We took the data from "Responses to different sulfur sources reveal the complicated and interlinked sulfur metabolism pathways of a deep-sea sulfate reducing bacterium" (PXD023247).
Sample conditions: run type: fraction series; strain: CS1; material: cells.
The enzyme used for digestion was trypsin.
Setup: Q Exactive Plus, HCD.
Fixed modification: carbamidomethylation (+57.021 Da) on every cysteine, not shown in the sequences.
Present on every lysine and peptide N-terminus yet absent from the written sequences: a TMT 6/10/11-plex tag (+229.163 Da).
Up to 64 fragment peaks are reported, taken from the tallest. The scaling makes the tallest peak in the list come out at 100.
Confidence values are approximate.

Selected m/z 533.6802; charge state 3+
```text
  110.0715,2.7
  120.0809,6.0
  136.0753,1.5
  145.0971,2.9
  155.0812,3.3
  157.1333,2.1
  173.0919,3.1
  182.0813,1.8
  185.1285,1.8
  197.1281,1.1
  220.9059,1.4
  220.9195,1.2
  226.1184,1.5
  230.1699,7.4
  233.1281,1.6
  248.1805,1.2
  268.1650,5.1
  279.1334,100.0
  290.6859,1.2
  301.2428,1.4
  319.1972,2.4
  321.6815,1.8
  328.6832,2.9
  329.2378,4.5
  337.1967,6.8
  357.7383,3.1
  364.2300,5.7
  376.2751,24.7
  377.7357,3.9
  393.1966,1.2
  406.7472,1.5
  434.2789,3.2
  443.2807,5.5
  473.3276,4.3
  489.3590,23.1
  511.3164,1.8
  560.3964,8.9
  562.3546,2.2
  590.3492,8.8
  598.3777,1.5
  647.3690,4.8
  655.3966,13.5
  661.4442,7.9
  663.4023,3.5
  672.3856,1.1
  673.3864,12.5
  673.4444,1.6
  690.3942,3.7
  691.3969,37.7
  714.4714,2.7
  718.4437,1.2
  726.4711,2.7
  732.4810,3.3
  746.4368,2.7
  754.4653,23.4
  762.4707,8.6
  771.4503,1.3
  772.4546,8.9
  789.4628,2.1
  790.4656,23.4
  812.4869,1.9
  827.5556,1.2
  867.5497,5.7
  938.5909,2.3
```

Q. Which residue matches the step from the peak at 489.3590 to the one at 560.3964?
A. Subtraction gives 71.0374, which matches the residue mass of alanine (A) (71.0371).

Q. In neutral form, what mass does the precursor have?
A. 1598.019 Da, calculated as (m/z − 1.00728) × 3.

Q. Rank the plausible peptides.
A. PLGTGVLATAIK
How sure: confident

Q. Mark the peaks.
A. tag ion 230.1699, y5-H2O 2+ 357.7383, y1 376.2751, y2 489.3590, y3 560.3964, b4 598.3777, b5 655.3966, y4 661.4442, y5-H2O 714.4714, a6 726.4711, y5 732.4810, b6 754.4653, y6-H2O 827.5556, b7 867.5497, b8 938.5909

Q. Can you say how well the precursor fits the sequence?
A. Error in ppm: +0.9 (calculated m/z 533.6797).

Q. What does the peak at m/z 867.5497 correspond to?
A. m/z 867.5497 is identified as b7, representing the first 7 residues (PLGTGVL), charge 1+.

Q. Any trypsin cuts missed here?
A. No missed sites.